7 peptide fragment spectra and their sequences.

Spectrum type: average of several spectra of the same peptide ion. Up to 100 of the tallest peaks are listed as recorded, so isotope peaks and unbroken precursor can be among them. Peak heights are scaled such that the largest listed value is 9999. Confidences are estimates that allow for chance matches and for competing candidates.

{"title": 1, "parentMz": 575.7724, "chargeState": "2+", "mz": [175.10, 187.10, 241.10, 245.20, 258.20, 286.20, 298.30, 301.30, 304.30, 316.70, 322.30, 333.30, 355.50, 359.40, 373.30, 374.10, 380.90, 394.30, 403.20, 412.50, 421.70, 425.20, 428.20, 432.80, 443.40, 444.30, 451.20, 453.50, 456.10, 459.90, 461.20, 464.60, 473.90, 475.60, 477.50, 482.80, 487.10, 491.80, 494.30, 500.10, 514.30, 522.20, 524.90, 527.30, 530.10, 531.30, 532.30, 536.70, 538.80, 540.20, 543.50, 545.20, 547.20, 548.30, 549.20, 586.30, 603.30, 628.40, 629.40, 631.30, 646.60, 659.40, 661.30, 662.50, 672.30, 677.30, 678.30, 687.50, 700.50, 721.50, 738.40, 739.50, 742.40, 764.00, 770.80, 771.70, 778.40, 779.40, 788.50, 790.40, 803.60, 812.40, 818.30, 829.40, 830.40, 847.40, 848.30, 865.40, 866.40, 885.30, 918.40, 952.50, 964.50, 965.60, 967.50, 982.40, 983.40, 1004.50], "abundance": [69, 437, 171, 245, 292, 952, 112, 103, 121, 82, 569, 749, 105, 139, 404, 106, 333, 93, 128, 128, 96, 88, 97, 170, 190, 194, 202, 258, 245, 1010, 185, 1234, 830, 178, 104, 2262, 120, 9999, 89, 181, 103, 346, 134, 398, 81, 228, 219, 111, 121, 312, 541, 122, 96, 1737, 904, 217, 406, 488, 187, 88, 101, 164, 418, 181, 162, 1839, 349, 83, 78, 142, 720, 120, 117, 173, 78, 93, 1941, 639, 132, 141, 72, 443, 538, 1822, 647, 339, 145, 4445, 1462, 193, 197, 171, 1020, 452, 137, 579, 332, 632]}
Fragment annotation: 865.40 -> y7 | 482.80 -> y8(2+) | 778.40 -> y6 | 677.30 -> y5 | 548.30 -> y4 | 866.40 -> y7 iso1 | 964.50 -> y8 | 286.20 -> b3 | 473.90 -> y8-H2O(2+) | 333.30 -> y2 | 779.40 -> y6 iso1 | 1004.50 -> b9 | 818.30 -> b8 | 965.60 -> y8 iso1 | 187.10 -> b2 | 603.30 -> b6 | 373.30 -> b4 | 678.30 -> y5 iso1 | 847.40 -> y7-H2O | 258.20 -> a3 | 531.30 -> y4-NH3 | 848.30 -> y7-H2O iso1 | 374.10 -> b4 iso1
Assignment: GEVSTESQWK 0.99
Mods: none
Theoretical neutral mass: 1149.5302 Da
Matched intensity: 43%
Protein: Alpha-2-macroglobulin (yfhM, P76578)

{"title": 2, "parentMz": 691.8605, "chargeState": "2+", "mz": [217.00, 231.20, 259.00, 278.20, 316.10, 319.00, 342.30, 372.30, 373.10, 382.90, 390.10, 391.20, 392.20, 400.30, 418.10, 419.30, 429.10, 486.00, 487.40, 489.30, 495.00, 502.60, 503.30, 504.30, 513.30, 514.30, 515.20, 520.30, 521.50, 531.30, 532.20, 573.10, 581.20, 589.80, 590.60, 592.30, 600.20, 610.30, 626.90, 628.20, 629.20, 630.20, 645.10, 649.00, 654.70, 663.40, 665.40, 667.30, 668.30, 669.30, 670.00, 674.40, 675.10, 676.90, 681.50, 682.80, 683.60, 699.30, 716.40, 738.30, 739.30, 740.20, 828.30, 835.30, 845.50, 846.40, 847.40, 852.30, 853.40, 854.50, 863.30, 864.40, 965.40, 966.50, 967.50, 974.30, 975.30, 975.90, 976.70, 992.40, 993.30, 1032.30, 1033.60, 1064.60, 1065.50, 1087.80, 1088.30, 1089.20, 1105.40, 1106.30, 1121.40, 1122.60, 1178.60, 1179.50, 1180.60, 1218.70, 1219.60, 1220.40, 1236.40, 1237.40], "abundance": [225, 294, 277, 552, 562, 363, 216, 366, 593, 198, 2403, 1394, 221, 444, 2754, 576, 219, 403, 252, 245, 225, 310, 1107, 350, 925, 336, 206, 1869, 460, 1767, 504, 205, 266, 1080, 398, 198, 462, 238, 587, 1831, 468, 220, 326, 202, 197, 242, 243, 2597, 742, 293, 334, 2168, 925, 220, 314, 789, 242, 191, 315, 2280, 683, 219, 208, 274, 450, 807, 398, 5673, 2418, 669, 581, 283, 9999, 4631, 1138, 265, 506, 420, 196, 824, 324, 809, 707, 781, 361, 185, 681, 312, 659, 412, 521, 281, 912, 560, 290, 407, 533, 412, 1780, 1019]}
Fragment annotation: 965.40 -> y8 | 852.30 -> y7 | 966.50 -> y8 iso1 | 418.10 -> b5 | 667.30 -> y5 | 853.40 -> y7 iso1 | 390.10 -> a5 | 738.30 -> y6 | 520.30 -> y4 | 628.20 -> b7-NH3 | 1236.40 -> b12 | 531.30 -> b6 | 391.20 -> y3 | 503.30 -> a6 or y4-NH3 | 589.80 -> y11(2+) | 1237.40 -> b12 iso1 | 513.30 -> b6-H2O | 1178.60 -> y11 | 992.40 -> b10 | 846.40 -> b9-NH3 | 1064.60 -> y9 | 668.30 -> y5 iso1 | 739.30 -> y6 iso1 | 1105.40 -> b11 | 863.30 -> b9 | 419.30 -> b5 iso1 | 1179.50 -> y11 iso1 | 278.20 -> y2 | 1219.60 -> b12-NH3 | 975.30 -> b10-NH3 | 532.20 -> b6 iso1 | 629.20 -> b7-NH3 iso1 | 1106.30 -> b11 iso1 | 1220.40 -> b12-NH3 iso1 | 847.40 -> b9-NH3 iso1 | 319.00 -> b4 | 1065.50 -> y9 iso1 | 514.30 -> b6-H2O iso1 | 993.30 -> b10 iso1 | 716.40 -> b8 | 864.40 -> b9 iso1 | 974.30 -> b10-H2O | 392.20 -> y3 iso1 | 699.30 -> b8-NH3
Assignment: GFGGVLNAFELMK 0.99
Mods: none
Theoretical neutral mass: 1381.7064 Da
Matched intensity: 72%
Protein: Isocitrate lyase (aceA, P0A9G6)

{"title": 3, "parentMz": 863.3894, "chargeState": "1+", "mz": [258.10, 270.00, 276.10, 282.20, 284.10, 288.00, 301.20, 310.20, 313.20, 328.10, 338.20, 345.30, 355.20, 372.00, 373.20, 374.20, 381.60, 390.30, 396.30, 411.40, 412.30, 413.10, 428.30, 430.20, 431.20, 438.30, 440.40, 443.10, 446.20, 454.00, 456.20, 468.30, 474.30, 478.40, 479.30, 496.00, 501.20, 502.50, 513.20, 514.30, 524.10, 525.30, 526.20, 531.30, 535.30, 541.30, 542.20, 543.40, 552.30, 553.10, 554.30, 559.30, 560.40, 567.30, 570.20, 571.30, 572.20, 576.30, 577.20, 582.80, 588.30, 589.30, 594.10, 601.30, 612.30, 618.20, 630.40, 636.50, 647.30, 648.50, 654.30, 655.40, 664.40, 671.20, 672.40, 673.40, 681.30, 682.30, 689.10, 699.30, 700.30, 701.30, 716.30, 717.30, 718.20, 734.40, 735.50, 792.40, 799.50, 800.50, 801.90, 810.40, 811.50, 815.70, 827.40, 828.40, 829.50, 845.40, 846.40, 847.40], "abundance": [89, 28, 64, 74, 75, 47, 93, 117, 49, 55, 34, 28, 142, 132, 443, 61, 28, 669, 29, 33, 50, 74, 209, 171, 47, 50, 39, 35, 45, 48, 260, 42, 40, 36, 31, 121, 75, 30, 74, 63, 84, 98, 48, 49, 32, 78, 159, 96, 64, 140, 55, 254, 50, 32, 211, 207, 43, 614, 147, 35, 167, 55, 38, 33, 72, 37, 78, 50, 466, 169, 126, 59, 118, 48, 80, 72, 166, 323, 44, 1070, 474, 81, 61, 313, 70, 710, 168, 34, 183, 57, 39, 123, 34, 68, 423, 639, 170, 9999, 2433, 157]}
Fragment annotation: 845.40 -> precursor-H2O | 699.30 -> b6-H2O | 734.40 -> y6 | 576.30 -> y4 | 700.30 -> b6-H2O iso1 | 647.30 -> y5 | 456.20 -> b4-H2O | 735.50 -> y6 iso1 | 577.20 -> y4 iso1
Assignment: ESAWNEK 0.99
Mods: none
Theoretical neutral mass: 862.3821 Da
Matched intensity: 54%
Protein: Transketolase 1 (tktA, P27302)

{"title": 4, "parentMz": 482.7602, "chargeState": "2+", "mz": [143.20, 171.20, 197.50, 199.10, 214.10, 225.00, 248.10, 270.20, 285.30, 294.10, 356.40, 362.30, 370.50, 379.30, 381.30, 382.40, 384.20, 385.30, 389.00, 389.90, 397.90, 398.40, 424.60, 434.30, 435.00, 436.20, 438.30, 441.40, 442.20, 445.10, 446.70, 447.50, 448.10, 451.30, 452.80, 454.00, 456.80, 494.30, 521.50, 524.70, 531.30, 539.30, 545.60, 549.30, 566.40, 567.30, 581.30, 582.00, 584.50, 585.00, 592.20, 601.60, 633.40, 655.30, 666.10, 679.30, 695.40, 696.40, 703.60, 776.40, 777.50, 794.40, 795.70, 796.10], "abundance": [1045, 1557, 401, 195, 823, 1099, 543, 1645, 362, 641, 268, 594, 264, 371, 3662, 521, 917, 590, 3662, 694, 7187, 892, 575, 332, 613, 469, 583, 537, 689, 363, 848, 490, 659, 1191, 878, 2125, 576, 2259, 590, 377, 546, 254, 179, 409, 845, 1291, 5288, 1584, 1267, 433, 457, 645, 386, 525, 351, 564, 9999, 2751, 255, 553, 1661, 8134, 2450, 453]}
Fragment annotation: 695.40 -> y6 | 794.40 -> y7 | 397.90 -> y7(2+) | 581.30 -> y5 | 381.30 -> y3 | 696.40 -> y6 iso1 | 494.30 -> y4 | 777.50 -> y7-NH3 | 270.20 -> b3 | 171.20 -> b2 | 567.30 -> b6-NH3 | 584.50 -> b6 | 143.20 -> a2 | 384.20 -> b4 | 566.40 -> b6-H2O | 294.10 -> y2 | 776.40 -> y7-H2O | 382.40 -> y3 iso1
Assignment: GIVNSISM[Oxidation]K 0.99
Mods: oxidation on M8
Theoretical neutral mass: 963.5059 Da
Matched intensity: 61%
Protein: Methionine synthase (metH, P13009)

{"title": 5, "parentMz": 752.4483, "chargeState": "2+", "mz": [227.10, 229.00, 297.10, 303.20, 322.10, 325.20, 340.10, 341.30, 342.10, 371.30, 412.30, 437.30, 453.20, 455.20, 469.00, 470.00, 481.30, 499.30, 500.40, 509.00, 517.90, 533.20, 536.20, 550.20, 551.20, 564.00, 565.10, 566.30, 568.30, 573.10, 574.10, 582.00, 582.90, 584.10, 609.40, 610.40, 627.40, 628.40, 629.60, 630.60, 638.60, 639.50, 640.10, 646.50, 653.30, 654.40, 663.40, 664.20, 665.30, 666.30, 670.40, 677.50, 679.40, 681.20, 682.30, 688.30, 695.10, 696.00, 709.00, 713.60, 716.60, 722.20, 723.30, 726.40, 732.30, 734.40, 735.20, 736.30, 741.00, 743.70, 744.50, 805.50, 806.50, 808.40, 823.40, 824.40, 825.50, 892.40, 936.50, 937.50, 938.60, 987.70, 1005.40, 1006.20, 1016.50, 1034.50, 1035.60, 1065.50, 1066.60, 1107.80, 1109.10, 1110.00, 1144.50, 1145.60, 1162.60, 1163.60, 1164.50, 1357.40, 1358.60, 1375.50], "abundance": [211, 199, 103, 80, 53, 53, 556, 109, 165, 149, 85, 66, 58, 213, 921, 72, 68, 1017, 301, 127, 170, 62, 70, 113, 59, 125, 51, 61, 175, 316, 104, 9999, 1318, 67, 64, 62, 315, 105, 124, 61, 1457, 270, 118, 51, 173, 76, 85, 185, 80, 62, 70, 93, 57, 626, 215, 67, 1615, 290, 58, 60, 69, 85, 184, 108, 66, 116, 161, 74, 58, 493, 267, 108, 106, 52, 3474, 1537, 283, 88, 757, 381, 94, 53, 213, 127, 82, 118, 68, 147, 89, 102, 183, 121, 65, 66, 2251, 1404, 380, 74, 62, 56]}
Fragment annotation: 582.00 -> y10(2+) | 823.40 -> y7 | 1162.60 -> y10 | 695.10 -> y12(2+) | 824.40 -> y7 iso1 | 638.60 -> y11(2+) | 1163.60 -> y10 iso1 | 499.30 -> y4 | 469.00 -> y8(2+) | 936.50 -> y8 | 681.20 -> b6 | 937.50 -> y8 iso1 | 627.40 -> y5 | 500.40 -> y4 iso1 | 682.30 -> b6 iso1 | 1005.40 -> b9 | 628.40 -> y5 iso1
Assignment: DLLPELPVQPVRK 0.99
Mods: none
Theoretical neutral mass: 1502.8821 Da
Matched intensity: 70%
Protein: N-methyl-L-tryptophan oxidase (solA, P40874)

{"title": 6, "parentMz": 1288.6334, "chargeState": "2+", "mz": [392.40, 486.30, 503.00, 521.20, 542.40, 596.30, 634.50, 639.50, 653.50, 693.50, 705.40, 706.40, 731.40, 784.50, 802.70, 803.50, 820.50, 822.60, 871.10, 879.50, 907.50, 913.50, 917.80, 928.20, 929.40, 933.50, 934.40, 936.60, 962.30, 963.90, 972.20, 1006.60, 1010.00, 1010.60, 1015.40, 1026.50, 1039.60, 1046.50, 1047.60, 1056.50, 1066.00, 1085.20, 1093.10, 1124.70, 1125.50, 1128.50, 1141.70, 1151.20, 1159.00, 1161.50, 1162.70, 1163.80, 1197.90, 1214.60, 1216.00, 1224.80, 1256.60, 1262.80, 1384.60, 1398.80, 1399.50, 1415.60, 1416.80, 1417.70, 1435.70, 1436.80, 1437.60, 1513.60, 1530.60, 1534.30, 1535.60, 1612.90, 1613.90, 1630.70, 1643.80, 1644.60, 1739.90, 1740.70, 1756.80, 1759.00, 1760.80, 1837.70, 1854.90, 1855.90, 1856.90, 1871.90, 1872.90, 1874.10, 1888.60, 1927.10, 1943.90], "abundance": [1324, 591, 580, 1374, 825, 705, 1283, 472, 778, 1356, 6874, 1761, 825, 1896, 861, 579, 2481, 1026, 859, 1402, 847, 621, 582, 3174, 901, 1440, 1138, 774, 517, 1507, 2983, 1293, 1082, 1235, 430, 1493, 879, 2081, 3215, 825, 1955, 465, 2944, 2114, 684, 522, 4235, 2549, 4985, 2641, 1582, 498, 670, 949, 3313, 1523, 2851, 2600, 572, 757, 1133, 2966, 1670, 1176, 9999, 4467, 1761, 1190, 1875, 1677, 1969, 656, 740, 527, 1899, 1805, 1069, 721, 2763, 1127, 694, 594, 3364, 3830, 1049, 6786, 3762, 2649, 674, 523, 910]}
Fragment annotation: 1435.70 -> y12 | 705.40 -> y6 | 1871.90 -> b16 | 1159.00 -> y20(2+) | 1436.80 -> y12 iso1 | 1141.70 -> b10 | 1855.90 -> b16-NH3 iso1 | 1872.90 -> b16 iso1 | 1854.90 -> b16-NH3 | 1216.00 -> b21(2+) | 972.20 -> b17(2+) | 1415.60 -> b12 | 1093.10 -> b19(2+) | 1756.80 -> b15 | 1161.50 -> y10 | 820.50 -> y7 | 1124.70 -> b10-NH3 | 1046.50 -> y9 | 1643.80 -> b14 | 784.50 -> b7-NH3 | 1530.60 -> b13 | 706.40 -> y6 iso1 | 1162.70 -> y10 iso1 | 933.50 -> y8 | 521.20 -> y4 | 392.40 -> y3 | 634.50 -> y5 | 1513.60 -> b13-NH3 | 1010.00 -> y17(2+) | 1739.90 -> b15-NH3 | 822.60 -> b14(2+) | 936.60 -> b16(2+) | 1398.80 -> b12-NH3 | 1125.50 -> b10-NH3 iso1 | 1630.70 -> y14-NH3
Assignment: C[Carbamidomethyl]VGIQNEQLVHHDIIDAIENMK 0.99
Mods: carbamidomethylation on C1
Theoretical neutral mass: 2575.2523 Da
Matched intensity: 59%
Protein: ATP-dependent 6-phosphofructokinase isozyme 1 (pfkA, P0A796)

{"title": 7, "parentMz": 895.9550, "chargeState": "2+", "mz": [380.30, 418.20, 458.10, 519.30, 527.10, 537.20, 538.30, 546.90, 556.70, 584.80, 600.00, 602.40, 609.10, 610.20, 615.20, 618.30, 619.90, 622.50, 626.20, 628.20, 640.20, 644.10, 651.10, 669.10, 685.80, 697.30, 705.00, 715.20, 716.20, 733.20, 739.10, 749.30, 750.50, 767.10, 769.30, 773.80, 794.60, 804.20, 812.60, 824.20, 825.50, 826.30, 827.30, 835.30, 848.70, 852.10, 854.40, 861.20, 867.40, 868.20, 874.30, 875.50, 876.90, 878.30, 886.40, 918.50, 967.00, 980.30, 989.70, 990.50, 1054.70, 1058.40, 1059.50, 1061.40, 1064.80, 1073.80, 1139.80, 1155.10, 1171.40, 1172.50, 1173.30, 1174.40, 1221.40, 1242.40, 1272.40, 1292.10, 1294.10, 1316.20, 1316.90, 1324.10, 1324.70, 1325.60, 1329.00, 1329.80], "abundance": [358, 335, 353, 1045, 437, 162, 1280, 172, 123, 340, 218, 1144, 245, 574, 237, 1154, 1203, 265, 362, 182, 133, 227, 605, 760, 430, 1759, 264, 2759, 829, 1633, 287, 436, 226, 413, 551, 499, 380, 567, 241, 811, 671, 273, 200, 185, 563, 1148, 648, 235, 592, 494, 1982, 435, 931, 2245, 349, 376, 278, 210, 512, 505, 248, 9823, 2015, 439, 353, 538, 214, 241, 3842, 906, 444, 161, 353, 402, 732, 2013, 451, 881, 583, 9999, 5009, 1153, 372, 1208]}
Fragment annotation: 1058.40 -> y10 | 1171.40 -> y11 | 715.20 -> b8-H2O | 1059.50 -> y10 iso1 | 733.20 -> b8 | 1329.80 -> y13 | 619.90 -> b7 | 618.30 -> y6 | 519.30 -> y5 | 1172.50 -> y11 iso1 | 716.20 -> b8-H2O iso1 | 1272.40 -> b13 | 749.30 -> y7 | 418.20 -> y4
Assignment: ADGAM[Oxidation]SALPVLMVTAEAK 0.99
Mods: oxidation on M5
Theoretical neutral mass: 1789.8954 Da
Matched intensity: 35%
Protein: Chemotaxis protein CheY (cheY, P0AE67)

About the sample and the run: In terms of species, the sample is from Escherichia coli. Fragmentation was carried out by CID. The fragment scans are low resolution (about ±0.5 m/z).